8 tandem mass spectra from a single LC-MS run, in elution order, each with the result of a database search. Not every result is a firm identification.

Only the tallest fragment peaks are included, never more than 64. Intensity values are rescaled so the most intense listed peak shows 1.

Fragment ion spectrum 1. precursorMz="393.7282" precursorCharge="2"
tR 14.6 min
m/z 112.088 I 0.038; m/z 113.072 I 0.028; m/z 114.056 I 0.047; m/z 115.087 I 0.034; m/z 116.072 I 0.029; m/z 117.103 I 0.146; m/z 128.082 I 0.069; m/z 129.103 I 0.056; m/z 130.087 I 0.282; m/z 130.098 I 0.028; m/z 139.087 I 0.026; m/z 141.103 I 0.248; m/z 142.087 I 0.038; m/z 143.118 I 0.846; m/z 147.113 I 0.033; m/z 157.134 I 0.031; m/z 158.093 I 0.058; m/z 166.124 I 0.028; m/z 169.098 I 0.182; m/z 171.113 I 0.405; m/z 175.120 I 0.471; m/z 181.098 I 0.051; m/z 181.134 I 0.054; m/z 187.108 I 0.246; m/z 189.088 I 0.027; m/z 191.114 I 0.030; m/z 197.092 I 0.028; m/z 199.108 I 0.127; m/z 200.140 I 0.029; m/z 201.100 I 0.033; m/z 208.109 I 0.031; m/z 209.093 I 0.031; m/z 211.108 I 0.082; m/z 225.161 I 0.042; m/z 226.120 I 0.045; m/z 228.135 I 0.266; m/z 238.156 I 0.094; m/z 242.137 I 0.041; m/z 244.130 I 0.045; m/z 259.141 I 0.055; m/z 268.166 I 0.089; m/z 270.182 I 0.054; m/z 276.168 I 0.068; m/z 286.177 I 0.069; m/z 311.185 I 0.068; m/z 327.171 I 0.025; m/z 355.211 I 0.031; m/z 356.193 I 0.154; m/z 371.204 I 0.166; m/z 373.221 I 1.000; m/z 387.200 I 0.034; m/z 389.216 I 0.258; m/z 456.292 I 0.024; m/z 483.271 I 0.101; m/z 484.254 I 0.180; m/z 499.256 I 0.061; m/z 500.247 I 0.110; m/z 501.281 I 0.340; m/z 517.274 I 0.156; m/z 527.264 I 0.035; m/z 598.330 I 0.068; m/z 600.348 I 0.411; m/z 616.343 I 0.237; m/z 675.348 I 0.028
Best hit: no peptide assigned

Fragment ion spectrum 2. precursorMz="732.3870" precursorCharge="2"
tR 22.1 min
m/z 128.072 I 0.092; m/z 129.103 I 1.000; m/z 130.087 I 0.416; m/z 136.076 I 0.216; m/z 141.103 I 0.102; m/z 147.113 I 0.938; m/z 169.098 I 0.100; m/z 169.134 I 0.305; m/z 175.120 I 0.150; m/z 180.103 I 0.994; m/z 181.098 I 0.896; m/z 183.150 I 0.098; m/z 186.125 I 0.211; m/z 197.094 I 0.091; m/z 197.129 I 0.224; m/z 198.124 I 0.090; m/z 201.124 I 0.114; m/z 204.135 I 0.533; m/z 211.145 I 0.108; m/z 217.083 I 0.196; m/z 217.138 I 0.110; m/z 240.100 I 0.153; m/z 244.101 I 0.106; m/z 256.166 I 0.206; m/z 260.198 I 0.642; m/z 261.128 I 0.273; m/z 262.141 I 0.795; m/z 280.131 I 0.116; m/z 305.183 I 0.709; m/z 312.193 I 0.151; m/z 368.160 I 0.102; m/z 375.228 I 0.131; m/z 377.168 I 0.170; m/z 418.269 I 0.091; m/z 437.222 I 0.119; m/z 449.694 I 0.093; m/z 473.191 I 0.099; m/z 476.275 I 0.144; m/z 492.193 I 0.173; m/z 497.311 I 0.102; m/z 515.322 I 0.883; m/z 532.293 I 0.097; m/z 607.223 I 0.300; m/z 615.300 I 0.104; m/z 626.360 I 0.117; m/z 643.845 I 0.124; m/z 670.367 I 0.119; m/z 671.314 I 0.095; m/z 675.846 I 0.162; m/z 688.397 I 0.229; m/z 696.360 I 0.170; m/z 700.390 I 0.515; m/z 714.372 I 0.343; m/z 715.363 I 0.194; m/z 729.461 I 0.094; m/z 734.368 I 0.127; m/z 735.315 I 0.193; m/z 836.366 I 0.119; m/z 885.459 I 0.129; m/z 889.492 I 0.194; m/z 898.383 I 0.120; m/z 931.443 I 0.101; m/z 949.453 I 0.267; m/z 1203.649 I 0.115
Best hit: IM(ox)EK(cam)C(cam)TLPLTGK
How sure: tentative
Could also be: IM(ox)E(cam)KC(cam)TLPLTGK [speculative]
Same sequence; the site is what is uncertain.
Ion assignments, taking the likeliest candidate:
129.103  y1-H2O
130.087  y1-NH3
147.113  y1
186.125  y2-H2O
197.129  b2-CH4SO
204.135  y2
261.128  b2
305.183  y3
312.193  internal TLP
418.269  y4
497.311  y5-H2O
515.322  y5
643.845  y11-CH4SO^2
675.846  y11^2
700.390  precursor-CH4SO^2
729.461  y7
735.315  b5
836.366  b6
885.459  b7-CH4SO
889.492  y8
931.443  b7-H2O
949.453  b7
1203.649  y10

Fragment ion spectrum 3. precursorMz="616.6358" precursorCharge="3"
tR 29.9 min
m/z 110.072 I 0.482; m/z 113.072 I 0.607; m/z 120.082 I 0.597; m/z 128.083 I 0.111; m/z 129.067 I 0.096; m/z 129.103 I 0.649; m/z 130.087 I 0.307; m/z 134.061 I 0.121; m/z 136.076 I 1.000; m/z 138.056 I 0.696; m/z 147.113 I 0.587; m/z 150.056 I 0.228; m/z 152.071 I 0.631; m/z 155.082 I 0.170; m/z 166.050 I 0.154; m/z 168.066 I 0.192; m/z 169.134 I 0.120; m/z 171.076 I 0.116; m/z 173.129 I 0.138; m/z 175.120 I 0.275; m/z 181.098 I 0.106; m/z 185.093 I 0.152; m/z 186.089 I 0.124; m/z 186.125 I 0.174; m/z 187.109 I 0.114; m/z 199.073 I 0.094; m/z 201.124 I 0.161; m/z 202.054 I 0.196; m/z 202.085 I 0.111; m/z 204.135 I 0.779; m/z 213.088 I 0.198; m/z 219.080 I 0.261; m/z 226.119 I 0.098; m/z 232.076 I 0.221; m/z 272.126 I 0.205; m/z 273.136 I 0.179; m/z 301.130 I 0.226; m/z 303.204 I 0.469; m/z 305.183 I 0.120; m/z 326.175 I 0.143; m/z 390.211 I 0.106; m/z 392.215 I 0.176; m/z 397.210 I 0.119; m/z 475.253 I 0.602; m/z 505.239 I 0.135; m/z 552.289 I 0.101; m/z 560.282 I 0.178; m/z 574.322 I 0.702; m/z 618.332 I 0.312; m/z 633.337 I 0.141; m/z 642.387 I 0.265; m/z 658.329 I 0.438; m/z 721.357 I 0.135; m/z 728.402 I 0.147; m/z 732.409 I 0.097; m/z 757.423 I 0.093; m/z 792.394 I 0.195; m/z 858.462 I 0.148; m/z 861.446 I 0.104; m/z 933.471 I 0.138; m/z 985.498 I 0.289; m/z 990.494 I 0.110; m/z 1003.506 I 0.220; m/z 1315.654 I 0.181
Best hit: AM(ox)NSLPDIEEVKDQSR
How sure: good
Backbone bonds with an ion: 10 of 15
Species: Homo sapiens
Order not shown by the fragments: A1-M2, N3-L5, P6-D7, Q14-S15
Ion assignments:
155.082  b2-CH4SO
175.120  y1
219.080  b2
390.211  y3
505.239  y4
552.289  y9^2
633.337  y5
658.329  y11^2
732.409  y6
861.446  y7
990.494  y8
1315.654  y11

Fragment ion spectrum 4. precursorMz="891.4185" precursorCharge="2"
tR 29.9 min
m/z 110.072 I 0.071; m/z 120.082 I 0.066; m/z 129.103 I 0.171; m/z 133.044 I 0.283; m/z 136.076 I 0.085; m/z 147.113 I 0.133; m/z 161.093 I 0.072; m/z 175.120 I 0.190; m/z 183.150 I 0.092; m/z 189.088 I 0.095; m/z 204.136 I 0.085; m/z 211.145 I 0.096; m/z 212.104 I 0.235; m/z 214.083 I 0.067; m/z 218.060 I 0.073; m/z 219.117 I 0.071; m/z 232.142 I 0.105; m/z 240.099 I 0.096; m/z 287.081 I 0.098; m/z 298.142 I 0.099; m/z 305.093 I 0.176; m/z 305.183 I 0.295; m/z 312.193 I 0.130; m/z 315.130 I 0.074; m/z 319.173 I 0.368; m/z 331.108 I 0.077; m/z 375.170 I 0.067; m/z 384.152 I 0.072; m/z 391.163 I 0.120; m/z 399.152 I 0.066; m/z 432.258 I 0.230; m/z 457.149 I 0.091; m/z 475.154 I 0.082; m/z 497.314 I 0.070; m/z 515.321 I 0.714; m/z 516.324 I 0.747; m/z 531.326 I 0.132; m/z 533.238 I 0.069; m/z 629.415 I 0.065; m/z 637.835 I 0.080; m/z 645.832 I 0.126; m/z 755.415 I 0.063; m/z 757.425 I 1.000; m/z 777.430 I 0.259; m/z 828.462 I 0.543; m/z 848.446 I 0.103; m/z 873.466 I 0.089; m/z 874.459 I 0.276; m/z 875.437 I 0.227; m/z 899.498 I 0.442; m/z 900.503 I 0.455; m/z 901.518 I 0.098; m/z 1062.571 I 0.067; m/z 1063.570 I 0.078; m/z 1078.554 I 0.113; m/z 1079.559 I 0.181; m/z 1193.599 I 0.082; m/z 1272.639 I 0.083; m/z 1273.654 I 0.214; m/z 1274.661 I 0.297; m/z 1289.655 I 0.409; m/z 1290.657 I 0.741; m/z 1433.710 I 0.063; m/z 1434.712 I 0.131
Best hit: no reliable match

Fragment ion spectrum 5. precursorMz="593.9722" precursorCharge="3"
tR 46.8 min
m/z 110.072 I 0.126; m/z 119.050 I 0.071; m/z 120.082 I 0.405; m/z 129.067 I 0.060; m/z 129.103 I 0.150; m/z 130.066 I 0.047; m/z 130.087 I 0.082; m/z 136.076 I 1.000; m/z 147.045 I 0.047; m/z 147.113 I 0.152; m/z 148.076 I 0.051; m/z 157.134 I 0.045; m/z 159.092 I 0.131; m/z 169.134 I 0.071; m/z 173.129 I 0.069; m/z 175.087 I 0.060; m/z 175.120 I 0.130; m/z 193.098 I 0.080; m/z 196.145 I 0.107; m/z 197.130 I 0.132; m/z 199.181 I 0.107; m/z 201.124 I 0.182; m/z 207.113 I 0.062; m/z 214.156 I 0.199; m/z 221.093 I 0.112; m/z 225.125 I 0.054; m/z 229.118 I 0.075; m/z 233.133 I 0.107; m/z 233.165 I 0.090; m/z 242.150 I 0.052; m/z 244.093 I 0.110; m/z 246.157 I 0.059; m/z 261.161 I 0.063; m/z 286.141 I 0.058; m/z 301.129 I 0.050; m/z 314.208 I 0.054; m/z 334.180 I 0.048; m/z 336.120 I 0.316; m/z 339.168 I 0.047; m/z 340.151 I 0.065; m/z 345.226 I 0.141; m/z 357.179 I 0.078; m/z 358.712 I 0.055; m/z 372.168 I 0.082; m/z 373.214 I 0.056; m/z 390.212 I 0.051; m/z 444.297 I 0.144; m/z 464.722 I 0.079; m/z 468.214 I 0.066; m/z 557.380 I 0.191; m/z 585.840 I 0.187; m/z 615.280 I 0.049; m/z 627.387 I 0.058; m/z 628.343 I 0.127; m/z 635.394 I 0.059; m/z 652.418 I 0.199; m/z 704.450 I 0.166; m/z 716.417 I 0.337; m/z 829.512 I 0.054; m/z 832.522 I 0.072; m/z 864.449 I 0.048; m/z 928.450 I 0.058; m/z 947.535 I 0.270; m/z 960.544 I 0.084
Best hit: YGDLANWMIPGK(cam)MVK
How sure: speculative
Could also be: YGDLANWMIPGKM(cam)VK [speculative]
Same sequence; the site is what is uncertain.
Ion assignments, taking the likeliest candidate:
129.103  y1-H2O
130.087  y1-NH3
136.076  imm Y
147.113  y1
159.092  imm W
193.098  a2
221.093  b2
286.141  internal GDL
336.120  b3
357.179  internal GDLA
358.712  y6^2
372.168  internal ANW
716.417  y6
960.544  y8

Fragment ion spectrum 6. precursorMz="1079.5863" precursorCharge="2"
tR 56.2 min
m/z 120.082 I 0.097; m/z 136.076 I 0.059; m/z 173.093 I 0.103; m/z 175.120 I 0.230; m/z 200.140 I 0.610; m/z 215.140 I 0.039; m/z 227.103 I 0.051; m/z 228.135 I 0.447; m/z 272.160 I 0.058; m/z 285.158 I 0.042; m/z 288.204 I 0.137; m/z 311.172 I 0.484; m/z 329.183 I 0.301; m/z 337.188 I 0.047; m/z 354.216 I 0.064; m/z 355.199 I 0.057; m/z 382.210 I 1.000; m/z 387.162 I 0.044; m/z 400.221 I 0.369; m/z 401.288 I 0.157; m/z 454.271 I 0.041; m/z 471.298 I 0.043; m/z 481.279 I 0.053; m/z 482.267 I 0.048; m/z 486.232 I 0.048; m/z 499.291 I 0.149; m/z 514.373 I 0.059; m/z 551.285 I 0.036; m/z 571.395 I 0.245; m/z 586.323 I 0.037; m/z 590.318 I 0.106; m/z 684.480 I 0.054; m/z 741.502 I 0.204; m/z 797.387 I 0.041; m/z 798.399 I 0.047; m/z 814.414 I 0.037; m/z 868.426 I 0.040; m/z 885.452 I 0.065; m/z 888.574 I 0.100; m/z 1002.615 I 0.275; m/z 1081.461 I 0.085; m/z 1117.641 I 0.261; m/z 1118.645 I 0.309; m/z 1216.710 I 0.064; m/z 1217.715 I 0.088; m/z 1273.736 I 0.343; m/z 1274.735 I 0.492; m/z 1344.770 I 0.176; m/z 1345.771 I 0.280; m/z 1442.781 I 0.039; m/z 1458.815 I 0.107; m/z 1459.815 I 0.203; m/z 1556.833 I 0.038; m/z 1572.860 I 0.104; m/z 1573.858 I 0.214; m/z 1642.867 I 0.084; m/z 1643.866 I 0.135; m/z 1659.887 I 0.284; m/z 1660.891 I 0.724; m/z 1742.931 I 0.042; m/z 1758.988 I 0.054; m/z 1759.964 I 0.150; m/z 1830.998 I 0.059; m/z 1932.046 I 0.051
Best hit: (cam)-GLTAVSNNAGVDNFGLGLLLR
How sure: fair
Ion assignments:
120.082  imm F
173.093  internal TA
175.120  y1
200.140  a2
215.140  internal LT
228.135  b2
272.160  internal TAV
288.204  y2
311.172  b3-H2O
329.183  b3
382.210  b4-H2O
387.162  internal SNNA
400.221  b4
401.288  y3
471.298  a5
481.279  b5-H2O
499.291  b5
514.373  y4
571.395  y5
586.323  b6
684.480  y6
741.502  y7
797.387  b8-NH3
814.414  b8
868.426  b9-NH3
885.452  b9
888.574  y8
1002.615  y9
1117.641  y10
1118.645  y10 13C
1216.710  y11
1217.715  y11 13C
1273.736  y12
1274.735  y12 13C
1344.770  y13
1345.771  y13 13C
1458.815  y14
1572.860  y15
1642.867  y16-NH3
1643.866  y16-NH3 13C
1659.887  y16

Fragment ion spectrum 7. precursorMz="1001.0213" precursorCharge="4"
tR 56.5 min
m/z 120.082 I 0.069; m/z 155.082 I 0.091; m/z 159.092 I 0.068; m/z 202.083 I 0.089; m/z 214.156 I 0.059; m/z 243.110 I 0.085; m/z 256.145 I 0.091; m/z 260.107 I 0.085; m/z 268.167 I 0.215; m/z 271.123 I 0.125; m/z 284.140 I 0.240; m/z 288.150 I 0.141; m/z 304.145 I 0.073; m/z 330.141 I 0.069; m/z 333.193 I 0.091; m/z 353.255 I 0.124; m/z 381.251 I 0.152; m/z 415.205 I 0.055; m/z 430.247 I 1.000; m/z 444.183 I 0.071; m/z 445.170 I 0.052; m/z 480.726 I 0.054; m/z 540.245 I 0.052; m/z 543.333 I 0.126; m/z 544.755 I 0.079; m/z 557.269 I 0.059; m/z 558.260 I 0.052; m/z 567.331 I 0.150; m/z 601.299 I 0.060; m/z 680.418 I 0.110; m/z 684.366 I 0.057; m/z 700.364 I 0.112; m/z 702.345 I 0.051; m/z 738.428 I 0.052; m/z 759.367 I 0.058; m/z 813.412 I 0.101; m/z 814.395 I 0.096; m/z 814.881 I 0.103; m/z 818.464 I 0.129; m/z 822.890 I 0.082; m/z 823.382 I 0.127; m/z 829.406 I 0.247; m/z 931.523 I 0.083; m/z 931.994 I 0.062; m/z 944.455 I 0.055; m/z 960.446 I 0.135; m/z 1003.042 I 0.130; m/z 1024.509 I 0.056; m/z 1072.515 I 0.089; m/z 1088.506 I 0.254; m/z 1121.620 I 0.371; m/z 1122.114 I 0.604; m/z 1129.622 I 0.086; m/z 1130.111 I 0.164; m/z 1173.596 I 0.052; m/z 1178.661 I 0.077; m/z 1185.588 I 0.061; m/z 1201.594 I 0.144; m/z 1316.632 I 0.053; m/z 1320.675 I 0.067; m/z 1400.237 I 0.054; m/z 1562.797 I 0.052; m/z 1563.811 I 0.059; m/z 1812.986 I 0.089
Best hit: M(ox)RPWLEMQINSNQIPGLIWIN(deam)KEEMIFQIPWK selected as M+1
How sure: tentative
Could also be: M(ox)RPWLEMQIN(deam)SNQIPGLIWINKEEMIFQIPWK selected as M+1 [speculative]; M(ox)RPWLEMQINSN(deam)QIPGLIWINKEEMIFQIPWK selected as M+1 [speculative]; MRPW(ox)LEMQINSNQIPGLIWINKEEMIFQIPWK selected as M+2 [speculative]
Ion assignments, taking the likeliest candidate:
120.082  imm F
155.082  internal PG
159.092  imm W
202.083  internal NS
243.110  internal NQ
256.145  internal PW-CO
260.107  internal MQ
268.167  internal IPG
284.140  internal PW
304.145  b2
330.141  internal SNQ
333.193  y2
381.251  internal IPGL
415.205  b6^2
430.247  y3
444.183  internal NSNQ
480.726  b7^2
543.333  y4
544.755  b8^2
567.331  internal PGLIW
601.299  b9^2
680.418  internal PGLIWI
700.364  b5
818.464  y6
822.890  b13^2
829.406  b6
931.994  y14^2
960.446  b7
1024.509  b8-CH4SO
1088.506  b8
1122.114  y18^2
1173.596  a9
1178.661  y19^2
1201.594  b9
1320.675  y10
1400.237  y23^2
1563.811  y12

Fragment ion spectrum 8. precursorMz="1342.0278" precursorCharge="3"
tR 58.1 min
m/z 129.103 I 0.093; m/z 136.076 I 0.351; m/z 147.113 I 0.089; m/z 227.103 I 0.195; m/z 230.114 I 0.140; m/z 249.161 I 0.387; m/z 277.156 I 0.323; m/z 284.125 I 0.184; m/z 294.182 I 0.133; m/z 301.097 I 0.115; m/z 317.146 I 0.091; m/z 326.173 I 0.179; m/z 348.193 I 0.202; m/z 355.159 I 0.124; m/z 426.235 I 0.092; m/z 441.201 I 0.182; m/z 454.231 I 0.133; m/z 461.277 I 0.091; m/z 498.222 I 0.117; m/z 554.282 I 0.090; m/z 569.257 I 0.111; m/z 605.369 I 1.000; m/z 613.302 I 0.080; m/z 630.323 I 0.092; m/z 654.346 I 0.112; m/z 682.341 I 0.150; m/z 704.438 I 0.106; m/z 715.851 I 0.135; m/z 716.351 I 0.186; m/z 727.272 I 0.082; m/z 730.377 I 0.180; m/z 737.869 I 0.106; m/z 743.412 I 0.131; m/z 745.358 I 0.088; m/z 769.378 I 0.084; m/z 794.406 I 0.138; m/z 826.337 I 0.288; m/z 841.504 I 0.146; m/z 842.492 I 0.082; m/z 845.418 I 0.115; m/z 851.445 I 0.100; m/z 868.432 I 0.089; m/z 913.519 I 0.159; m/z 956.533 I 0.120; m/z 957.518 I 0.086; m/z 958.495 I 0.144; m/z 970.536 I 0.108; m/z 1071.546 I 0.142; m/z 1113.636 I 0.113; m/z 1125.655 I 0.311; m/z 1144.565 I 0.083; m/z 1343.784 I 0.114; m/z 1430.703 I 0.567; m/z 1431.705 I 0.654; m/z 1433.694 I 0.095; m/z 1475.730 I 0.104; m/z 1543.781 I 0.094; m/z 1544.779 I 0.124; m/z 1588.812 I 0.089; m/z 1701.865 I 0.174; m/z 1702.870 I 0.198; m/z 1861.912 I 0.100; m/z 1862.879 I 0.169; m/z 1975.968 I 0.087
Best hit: LYAGPEVDIWSSGVILYALLC(cam)GTLPFDDDHVPTLFK selected as M+2
How sure: good
Backbone bonds with an ion: 17 of 35
Species: Homo sapiens
Order not shown by the fragments: L1-Y2, G4-V7, S11-L20, G22-T23, P25-D27, P32-L34
Ion assignments:
129.103  y1-H2O
136.076  imm Y
147.113  y1
227.103  internal PE
249.161  a2
277.156  b2
284.125  internal GPE
294.182  y2
326.173  internal PEV
348.193  b3
441.201  internal PEVD
461.277  internal ILYA
554.282  internal PEVDI
605.369  y5
613.302  b6-H2O
704.438  y6
715.851  y12^2
716.351  y12^2 13C
727.272  internal PFDDDH
730.377  b7
841.504  y7
845.418  b8
956.533  y8
958.495  b9
1071.546  y9
1144.565  b10
1430.703  y12
1431.705  y12 13C
1543.781  y13
1544.779  y13 13C
1701.865  y15
1702.870  y15 13C
1861.912  y16

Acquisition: The origin of the sample is Homo sapiens. Recorded for this sample: strain: Huh7; material: cells; extract: Flag immunoprecipitate, in-gel trypsin digest. Enzyme used for proteolysis: trypsin. Note that the data were acquired on Q Exactive HF-X with HCD fragmentation.